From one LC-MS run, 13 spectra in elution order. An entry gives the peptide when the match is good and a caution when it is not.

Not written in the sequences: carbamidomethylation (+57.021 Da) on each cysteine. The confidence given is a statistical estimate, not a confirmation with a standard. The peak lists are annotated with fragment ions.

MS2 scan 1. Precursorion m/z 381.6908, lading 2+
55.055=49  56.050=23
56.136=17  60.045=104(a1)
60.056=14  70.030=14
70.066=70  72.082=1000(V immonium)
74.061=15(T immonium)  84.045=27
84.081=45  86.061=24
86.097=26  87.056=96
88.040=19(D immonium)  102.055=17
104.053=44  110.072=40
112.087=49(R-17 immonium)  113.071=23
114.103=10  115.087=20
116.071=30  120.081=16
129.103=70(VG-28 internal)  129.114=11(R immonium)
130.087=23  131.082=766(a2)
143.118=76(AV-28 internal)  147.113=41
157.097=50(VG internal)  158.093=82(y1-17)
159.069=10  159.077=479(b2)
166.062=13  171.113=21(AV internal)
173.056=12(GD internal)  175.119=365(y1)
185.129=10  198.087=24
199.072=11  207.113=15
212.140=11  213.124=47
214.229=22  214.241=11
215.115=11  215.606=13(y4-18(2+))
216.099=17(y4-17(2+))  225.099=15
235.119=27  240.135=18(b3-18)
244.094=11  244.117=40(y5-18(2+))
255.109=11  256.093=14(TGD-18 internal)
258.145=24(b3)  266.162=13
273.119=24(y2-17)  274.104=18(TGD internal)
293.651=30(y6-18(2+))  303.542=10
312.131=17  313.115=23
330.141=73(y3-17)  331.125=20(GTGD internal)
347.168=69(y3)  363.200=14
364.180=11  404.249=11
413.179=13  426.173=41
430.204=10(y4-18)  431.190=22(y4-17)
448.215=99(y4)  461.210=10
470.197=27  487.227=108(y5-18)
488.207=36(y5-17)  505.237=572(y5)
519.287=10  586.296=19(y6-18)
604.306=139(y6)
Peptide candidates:
#1 SAVGTGDR (confidence 99%)
Mods: none | Calculated monoisotopic mass: 761.3668 Da | Bond coverage: 5 of 7 | Protein match: Peptide chain release factor 1 (prfA, P66018) | Protein positions: 293-300

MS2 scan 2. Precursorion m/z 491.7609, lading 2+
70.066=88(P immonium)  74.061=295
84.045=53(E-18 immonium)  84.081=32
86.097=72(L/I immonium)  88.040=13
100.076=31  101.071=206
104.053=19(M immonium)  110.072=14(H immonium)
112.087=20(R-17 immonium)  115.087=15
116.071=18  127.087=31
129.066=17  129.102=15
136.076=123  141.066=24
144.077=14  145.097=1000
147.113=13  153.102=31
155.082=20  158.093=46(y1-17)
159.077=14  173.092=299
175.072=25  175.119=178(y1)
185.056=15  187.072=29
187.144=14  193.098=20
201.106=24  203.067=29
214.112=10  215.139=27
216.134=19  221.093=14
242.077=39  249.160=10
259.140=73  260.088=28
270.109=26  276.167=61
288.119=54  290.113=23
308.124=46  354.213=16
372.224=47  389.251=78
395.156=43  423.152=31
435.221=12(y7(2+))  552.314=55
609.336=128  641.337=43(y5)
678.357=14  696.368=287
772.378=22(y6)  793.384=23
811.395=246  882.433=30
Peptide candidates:
#1 IPMSEHIR (confidence 90%)
Mods: none | Calculated monoisotopic mass: 981.5066 Da | Bond coverage: 4 of 7 | Protein match: Putative tRNA (cytidine(34)-2'-O)-methyltransferase (trmL, A0A6B0C4L8) | Protein positions: 124-131
Further peaks fit a co-eluting peptide: TADSGYLTR [z=2] - 173.092 -> b2; 276.167 -> y2; 288.119 -> b3; 389.251 -> y3; 552.314 -> y4; 609.336 -> y5; 696.368 -> y6; 811.395 -> y7; 882.433 -> y8

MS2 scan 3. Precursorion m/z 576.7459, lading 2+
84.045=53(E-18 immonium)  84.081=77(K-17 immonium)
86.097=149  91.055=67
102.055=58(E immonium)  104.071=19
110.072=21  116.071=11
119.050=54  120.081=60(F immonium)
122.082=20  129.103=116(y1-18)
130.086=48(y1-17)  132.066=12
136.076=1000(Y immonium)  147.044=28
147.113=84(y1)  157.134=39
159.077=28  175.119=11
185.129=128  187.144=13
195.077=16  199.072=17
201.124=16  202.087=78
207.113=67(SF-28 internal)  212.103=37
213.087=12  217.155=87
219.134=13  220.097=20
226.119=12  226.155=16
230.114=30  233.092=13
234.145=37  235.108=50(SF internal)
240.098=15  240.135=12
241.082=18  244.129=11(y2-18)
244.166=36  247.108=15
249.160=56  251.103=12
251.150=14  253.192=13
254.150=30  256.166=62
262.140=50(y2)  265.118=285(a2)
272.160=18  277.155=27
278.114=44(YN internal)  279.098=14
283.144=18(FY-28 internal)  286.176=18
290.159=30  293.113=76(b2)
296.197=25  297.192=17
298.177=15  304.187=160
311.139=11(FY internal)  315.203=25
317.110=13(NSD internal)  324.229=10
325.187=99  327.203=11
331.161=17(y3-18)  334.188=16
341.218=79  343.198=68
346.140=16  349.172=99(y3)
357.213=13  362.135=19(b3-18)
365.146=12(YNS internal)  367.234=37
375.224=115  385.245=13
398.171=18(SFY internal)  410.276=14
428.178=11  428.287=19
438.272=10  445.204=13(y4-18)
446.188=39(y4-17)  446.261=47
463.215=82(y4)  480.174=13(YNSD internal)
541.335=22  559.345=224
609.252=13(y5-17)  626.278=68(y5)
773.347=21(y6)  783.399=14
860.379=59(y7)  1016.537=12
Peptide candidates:
#1 YESFYNSDK (confidence 99%)
Mods: none | Calculated monoisotopic mass: 1151.4771 Da | Bond coverage: 7 of 8 | Protein match: Tryptophan--tRNA ligase (trpS, P67592) | Protein positions: 288-296

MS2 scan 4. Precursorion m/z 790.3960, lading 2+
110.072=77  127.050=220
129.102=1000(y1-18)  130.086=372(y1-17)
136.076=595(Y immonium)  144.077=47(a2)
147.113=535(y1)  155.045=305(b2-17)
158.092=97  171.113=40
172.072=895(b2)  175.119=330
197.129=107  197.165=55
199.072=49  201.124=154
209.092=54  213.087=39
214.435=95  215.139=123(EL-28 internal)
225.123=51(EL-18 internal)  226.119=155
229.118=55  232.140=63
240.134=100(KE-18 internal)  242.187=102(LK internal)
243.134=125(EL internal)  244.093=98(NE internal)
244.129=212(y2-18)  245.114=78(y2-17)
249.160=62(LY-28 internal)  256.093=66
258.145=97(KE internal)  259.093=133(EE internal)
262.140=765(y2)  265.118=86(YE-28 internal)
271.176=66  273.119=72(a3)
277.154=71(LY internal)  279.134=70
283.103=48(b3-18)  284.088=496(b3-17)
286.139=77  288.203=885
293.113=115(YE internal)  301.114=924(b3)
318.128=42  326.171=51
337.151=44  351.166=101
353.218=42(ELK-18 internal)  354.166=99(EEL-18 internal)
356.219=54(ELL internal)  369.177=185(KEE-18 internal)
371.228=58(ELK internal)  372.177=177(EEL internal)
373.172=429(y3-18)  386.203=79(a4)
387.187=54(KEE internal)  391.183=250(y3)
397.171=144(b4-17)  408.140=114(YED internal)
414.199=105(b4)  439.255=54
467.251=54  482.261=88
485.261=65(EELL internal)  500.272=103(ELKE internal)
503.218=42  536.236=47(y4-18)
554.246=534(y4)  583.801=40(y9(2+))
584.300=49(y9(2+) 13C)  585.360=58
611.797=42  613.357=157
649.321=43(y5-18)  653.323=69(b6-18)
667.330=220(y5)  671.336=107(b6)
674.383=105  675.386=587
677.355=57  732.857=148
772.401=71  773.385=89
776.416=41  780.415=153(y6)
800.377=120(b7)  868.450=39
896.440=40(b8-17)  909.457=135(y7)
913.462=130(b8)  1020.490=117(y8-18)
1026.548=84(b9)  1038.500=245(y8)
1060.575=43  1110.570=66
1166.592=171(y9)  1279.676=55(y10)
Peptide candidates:
#1 GNELKEELLYEDK (confidence 99%)
Mods: none | Calculated monoisotopic mass: 1578.7777 Da | Bond coverage: 11 of 12

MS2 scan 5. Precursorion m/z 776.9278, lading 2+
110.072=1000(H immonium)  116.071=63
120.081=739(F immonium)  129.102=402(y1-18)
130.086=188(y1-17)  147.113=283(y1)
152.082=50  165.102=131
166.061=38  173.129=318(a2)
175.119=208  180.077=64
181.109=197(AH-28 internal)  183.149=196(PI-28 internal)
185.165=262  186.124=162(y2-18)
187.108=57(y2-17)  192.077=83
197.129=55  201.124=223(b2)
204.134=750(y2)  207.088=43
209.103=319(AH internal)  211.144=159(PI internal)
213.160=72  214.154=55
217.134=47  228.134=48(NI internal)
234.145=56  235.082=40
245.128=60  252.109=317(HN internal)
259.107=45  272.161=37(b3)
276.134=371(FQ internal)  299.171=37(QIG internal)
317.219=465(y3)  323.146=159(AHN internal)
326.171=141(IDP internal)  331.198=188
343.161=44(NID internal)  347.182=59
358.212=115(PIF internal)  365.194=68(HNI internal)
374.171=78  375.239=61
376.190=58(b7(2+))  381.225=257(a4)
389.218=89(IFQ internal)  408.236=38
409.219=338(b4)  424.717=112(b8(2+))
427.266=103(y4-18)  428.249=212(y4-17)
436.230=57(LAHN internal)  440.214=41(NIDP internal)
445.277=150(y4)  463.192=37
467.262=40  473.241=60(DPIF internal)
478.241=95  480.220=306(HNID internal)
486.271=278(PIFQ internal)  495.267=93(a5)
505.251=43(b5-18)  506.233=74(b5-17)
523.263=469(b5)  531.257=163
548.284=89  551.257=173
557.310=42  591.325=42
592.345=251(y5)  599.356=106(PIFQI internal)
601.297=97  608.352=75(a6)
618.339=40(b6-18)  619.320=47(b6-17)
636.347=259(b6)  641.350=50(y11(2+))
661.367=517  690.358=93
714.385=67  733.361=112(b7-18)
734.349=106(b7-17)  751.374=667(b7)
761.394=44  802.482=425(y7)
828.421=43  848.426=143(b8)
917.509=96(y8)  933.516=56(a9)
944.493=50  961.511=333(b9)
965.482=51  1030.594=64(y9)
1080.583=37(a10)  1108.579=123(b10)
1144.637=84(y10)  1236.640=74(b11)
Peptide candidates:
#1 SLAHNIDPIFQIGK (confidence 99%)
Mods: none | Calculated monoisotopic mass: 1551.8409 Da | Bond coverage: 12 of 13

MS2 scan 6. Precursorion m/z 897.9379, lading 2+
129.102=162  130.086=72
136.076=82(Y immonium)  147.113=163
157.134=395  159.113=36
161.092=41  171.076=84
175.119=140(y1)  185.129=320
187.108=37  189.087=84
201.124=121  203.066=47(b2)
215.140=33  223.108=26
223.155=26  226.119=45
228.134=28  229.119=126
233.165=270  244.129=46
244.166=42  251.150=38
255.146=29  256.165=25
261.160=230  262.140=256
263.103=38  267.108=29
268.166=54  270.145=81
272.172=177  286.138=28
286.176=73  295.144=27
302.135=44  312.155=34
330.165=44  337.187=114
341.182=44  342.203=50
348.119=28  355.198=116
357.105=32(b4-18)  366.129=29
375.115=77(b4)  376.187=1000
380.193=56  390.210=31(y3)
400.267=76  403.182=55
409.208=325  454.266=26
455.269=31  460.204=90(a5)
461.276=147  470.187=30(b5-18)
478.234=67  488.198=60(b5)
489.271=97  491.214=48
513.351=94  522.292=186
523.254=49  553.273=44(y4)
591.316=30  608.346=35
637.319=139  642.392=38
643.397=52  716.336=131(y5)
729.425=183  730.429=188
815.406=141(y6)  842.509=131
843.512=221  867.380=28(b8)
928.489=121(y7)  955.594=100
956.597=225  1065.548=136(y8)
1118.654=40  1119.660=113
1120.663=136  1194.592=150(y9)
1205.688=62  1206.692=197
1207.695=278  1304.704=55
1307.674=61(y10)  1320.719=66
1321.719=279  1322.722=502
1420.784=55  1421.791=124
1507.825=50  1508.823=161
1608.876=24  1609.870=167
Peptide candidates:
#1 SDDGLIEHLVYYSQR (confidence 90%)
Mods: none | Calculated monoisotopic mass: 1793.8584 Da | Bond coverage: 11 of 14

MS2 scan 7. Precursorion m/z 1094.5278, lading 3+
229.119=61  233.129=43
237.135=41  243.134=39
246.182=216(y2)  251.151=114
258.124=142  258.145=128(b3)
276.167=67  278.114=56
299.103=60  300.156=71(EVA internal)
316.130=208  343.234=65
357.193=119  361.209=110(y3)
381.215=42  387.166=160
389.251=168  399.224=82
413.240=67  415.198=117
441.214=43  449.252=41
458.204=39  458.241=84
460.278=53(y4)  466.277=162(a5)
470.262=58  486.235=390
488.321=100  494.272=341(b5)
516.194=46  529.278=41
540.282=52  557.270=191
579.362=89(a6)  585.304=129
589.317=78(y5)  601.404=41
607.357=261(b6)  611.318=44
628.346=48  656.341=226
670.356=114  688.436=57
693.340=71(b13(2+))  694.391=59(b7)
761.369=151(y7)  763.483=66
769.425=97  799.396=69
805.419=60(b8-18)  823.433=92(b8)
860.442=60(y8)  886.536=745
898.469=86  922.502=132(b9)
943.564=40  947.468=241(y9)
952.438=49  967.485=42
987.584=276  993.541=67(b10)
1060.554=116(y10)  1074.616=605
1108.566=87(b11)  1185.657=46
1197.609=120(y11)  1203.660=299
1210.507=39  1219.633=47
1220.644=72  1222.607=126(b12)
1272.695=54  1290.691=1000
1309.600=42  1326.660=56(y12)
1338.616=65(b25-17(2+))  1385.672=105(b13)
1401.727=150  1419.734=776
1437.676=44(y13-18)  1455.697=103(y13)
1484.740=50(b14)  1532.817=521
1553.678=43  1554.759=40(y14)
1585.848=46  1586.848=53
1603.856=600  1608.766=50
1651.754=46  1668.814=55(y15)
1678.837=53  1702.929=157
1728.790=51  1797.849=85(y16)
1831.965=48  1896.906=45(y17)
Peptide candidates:
#1 SGLVHISEVADNYVENVEEHLSVGDEVDVK (confidence 99%)
Mods: none | Calculated monoisotopic mass: 3280.5735 Da | Bond coverage: 24 of 29
Further peaks fit a co-eluting peptide: VAWEVALESESTPTSLVLTR [z=2] - 276.167 -> y2; 357.193 -> b3; 389.251 -> y3; 486.235 -> b4; 488.321 -> y4; 585.304 -> b5; 601.404 -> y5; 656.341 -> b6; 688.436 -> y6; 769.425 -> b7; 886.536 -> y8; 898.469 -> b8; 987.584 -> y9; 1074.616 -> y10; 1203.660 -> y11; 1290.691 -> y12; 1419.734 -> y13; 1532.817 -> y14; 1603.856 -> y15; 1702.929 -> y16; 1831.965 -> y17

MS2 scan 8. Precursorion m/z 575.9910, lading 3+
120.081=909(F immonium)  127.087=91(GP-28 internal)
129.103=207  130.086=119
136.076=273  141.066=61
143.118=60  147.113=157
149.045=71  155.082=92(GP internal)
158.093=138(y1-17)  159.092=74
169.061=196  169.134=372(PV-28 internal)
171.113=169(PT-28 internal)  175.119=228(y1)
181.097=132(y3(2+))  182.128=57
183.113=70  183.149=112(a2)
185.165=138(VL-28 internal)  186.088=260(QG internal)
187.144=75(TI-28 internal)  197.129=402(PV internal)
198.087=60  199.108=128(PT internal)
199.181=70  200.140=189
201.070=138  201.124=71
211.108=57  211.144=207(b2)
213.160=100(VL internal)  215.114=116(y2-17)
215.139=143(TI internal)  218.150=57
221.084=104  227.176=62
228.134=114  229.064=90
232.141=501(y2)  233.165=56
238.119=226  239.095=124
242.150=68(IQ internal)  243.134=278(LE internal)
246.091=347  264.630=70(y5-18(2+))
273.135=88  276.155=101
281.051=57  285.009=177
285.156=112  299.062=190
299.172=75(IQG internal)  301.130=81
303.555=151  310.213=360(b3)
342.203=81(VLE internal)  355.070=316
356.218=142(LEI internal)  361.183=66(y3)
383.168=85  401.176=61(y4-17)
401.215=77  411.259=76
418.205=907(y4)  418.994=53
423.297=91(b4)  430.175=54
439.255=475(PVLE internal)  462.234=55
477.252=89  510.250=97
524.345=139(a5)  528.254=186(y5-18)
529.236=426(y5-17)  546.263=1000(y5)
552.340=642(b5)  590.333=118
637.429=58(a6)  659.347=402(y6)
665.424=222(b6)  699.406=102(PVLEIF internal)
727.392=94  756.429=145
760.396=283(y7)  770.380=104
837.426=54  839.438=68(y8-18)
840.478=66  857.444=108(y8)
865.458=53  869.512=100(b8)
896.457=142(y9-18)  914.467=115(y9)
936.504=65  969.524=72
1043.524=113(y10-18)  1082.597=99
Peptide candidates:
#1 IPVLEIFGPTIQGEGR (confidence 99%)
Mods: none | Calculated monoisotopic mass: 1724.9461 Da | Bond coverage: 14 of 15

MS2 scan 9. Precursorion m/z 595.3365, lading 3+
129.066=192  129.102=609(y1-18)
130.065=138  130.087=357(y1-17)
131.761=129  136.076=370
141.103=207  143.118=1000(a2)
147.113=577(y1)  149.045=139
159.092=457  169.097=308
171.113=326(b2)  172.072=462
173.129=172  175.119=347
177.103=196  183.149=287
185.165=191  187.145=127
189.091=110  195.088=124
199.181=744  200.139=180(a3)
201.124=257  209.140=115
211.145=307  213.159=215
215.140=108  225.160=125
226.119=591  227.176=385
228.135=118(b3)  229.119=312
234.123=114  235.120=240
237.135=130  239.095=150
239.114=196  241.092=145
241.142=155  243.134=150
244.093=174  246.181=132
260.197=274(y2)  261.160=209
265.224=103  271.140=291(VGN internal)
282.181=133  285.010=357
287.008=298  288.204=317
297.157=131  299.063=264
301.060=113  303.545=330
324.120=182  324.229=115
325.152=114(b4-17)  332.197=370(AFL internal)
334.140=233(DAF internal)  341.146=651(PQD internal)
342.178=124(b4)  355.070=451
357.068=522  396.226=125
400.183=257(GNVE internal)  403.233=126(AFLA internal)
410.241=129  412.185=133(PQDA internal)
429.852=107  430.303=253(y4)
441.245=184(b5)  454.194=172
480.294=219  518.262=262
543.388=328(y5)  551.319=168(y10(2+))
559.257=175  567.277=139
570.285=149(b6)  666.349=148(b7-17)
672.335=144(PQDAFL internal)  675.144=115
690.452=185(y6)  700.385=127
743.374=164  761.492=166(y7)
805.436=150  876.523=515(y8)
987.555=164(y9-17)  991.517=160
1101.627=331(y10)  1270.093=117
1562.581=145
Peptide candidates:
#1 AVGNVEIPQDAFLAVLK (confidence 99%)
Mods: none | Calculated monoisotopic mass: 1782.9880 Da | Bond coverage: 13 of 16 | Protein match: Elongation factor 4 (lepA, P65271) | Protein positions: 587-603

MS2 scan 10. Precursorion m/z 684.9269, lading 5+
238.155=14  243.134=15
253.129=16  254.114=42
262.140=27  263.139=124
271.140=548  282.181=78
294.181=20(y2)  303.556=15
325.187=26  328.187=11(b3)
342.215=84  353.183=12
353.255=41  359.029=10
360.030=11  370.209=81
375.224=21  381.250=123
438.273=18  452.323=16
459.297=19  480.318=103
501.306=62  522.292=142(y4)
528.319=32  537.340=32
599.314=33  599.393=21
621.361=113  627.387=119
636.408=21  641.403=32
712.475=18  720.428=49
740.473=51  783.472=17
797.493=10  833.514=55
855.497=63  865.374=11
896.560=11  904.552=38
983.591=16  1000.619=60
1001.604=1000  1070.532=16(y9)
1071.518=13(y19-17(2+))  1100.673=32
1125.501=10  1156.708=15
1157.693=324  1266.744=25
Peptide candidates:
#1 DIVLELEDMGFDIEASHHEVAPGQHEIDFK (confidence 60%)
#2 another sequence or form (confidence 40%)
Further peaks fit a co-eluting peptide: NVGVPALVVFLNK [z=2] - 271.140 -> b3; 370.209 -> b4; 1000.619 -> y9; 1156.708 -> y11

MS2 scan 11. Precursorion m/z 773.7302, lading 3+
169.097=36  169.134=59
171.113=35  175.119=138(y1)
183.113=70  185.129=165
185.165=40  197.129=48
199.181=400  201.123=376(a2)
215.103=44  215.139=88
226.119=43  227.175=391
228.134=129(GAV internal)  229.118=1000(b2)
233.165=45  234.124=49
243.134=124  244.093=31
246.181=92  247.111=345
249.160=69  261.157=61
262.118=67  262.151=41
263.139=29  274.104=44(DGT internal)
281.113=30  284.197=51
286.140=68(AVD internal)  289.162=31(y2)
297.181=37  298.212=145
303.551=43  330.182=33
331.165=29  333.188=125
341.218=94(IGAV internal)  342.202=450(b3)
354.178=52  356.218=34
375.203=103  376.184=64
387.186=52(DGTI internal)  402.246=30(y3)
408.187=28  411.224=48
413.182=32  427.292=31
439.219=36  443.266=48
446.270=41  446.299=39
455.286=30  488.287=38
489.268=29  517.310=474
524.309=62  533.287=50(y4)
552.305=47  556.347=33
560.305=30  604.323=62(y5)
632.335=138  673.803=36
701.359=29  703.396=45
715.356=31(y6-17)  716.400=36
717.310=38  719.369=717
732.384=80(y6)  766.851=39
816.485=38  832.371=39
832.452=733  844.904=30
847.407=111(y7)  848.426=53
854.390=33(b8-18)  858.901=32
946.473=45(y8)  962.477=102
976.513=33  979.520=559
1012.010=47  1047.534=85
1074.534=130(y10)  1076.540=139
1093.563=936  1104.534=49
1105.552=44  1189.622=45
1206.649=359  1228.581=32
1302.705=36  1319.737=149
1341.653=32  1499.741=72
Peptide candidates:
#1 LDIEQDGTIFIGAVDQAMINR (confidence 99%)
Mods: none | Calculated monoisotopic mass: 2318.1576 Da | Bond coverage: 11 of 20 | Protein match: Polyribonucleotide nucleotidyltransferase (pnp, Q99UJ8) | Protein positions: 591-611
Further peaks fit a co-eluting peptide: VELLNFISDAIASR [z=2] - 262.151 -> y2; 333.188 -> y3; 446.270 -> y4; 455.286 -> b4; 517.310 -> y5; 632.335 -> y6; 716.400 -> b6; 719.369 -> y7; 832.452 -> y8; 979.520 -> y9; 1093.563 -> y10; 1206.649 -> y11; 1319.737 -> y12

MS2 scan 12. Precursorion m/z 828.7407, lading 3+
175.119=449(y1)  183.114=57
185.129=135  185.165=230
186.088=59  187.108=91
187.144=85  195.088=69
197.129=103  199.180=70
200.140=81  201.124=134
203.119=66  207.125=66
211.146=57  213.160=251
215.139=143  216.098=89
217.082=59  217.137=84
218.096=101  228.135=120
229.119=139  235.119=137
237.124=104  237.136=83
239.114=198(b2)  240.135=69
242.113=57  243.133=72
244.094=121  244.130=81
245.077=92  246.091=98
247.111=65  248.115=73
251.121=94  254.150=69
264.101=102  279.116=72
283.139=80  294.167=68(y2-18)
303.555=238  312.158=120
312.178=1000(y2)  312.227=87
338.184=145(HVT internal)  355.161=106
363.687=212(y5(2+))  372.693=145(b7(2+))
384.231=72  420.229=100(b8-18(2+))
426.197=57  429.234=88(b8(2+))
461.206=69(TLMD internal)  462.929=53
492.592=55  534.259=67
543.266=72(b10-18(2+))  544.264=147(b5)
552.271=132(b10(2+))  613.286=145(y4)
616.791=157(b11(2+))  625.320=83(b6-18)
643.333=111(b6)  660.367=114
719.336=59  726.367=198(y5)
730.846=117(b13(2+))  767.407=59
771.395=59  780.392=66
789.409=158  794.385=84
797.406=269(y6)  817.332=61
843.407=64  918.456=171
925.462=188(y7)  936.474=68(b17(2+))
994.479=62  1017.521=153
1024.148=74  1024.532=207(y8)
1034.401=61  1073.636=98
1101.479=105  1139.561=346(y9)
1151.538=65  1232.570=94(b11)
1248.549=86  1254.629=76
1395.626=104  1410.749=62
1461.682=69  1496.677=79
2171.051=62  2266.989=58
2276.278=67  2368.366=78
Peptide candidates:
#1 HTAPHVTLMDEIDVQALWDHR (confidence 99%)
Mods: none | Calculated monoisotopic mass: 2483.2016 Da | Bond coverage: 15 of 20

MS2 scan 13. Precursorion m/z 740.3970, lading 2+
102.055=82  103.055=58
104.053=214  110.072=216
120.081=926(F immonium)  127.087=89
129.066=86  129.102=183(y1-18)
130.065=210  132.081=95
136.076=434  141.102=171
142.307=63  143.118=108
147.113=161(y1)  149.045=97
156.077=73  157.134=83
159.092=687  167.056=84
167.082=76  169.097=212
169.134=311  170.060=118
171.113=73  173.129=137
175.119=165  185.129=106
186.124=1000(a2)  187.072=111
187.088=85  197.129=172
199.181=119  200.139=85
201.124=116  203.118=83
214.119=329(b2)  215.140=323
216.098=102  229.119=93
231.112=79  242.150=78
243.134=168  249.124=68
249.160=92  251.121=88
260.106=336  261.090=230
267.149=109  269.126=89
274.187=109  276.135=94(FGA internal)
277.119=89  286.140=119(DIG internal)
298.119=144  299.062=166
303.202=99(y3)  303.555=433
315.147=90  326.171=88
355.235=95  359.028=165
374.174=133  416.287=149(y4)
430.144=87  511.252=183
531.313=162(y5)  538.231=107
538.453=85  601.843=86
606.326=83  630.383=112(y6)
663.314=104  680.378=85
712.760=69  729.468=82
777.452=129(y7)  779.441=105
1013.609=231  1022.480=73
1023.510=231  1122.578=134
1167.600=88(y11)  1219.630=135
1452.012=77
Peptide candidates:
#1 NVVDFGAFVDIGVK (confidence 99%)
Mods: none | Calculated monoisotopic mass: 1478.7769 Da | Bond coverage: 8 of 13

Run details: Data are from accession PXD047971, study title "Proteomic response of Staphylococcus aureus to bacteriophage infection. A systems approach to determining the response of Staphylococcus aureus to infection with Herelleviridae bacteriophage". Source organism: Staphylococcus aureus. Conditions of this sample: strain: SA191REV (sequence type 239); material: cells; medium: LB. Protease: trypsin. Measurements were performed with Q Exactive HF as the instrument.